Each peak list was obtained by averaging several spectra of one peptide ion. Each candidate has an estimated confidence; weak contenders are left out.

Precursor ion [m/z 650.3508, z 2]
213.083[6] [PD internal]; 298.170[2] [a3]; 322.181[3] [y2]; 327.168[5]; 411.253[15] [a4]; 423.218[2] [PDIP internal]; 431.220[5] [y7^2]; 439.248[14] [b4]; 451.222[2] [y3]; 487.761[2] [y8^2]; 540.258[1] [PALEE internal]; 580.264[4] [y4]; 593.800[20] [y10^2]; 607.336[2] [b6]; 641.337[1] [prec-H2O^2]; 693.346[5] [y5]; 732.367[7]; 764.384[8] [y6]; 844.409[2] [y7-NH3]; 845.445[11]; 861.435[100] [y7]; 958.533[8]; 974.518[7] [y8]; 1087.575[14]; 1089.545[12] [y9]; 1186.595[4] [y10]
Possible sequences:
1) LPDIPALEEFR	99%
Formula: C60H94N14O18
Matched intensity: 83%
Cleavages seen: 9 of 10

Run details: The specimen is from Zea mays. The fragmentation method was CID.